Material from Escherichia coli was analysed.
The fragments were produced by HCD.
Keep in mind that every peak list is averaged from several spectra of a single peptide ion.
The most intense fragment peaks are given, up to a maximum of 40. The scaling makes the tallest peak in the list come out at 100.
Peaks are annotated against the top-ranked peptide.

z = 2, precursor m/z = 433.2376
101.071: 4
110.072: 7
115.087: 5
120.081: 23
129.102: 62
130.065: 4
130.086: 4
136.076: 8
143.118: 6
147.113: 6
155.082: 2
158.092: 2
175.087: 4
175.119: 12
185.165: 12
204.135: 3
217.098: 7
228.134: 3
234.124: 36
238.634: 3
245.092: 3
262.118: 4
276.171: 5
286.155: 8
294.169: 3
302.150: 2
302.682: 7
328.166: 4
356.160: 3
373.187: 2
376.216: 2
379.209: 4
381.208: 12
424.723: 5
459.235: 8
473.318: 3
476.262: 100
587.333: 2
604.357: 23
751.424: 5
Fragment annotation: {"175.119": "y1", "379.209": "y3", "476.262": "y4", "238.634": "y4^2+", "604.357": "y5", "302.682": "y5^2+", "751.424": "y6", "376.216": "y6^2+", "262.118": "b2", "158.092": "y1-NH3", "459.235": "y4-NH3", "587.333": "y5-NH3", "294.169": "y5-NH3^2+", "245.092": "b2-NH3", "373.187": "b3-NH3", "234.124": "a2", "424.723": "precursor-NH3^2+", "155.082": "internal PG", "276.171": "internal FK", "302.150": "internal PGF", "120.081": "imm F"}
Likeliest peptide: NFKPGFR - firm
PTMs: none
Calculated mass: 864.4606 Da
Cleavages seen: 5 of 6
Order not shown by the fragments: G5-F6